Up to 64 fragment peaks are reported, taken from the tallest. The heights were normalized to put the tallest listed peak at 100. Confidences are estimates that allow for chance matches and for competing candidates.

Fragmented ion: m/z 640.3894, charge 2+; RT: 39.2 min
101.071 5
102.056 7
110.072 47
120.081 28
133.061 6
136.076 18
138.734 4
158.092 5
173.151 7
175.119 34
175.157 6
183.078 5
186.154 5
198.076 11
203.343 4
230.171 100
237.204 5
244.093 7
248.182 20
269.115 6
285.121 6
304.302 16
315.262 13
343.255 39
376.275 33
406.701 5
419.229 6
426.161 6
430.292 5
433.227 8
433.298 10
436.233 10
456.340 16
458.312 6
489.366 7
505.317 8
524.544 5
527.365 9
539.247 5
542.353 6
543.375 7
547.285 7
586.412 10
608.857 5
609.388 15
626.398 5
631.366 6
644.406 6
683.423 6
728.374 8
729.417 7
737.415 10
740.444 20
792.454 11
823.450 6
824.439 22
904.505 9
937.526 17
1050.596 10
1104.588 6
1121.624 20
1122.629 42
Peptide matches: {"(tmt)-LLSTMEK(tmt)": "very strong"}
Molecular formula: C51[13C]8H104N10[15N]2O16S
Theoretical neutral mass: 1278.7623 Da
Explained intensity: 36%
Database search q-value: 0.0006
Neutral mass: 1278.764 Da
Order not shown by the fragments: none
Annotation: immonium E at 102.06, tag ion at 230.17, a1 at 315.26, b1 at 343.26, y1 at 376.28, b2 at 456.34, y2 at 505.32, b3 at 543.38, b4-18 at 626.40, b4 at 644.41, y4 at 737.42, y5 at 824.44, b6 at 904.51, y6 at 937.53

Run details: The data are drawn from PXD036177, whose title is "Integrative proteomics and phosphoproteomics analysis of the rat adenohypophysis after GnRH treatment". Source species: Rattus norvegicus. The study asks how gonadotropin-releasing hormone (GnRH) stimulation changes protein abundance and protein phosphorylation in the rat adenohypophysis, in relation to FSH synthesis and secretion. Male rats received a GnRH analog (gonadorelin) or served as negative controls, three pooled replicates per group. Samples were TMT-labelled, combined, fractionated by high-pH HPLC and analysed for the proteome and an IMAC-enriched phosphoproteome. The sample: material: adenohypophysis; multiplexed conditions: negative control and GnRH (gonadorelin) treated. Digestion protease: trypsin. Fragmentation was carried out by HCD, with Q Exactive HF as the instrument.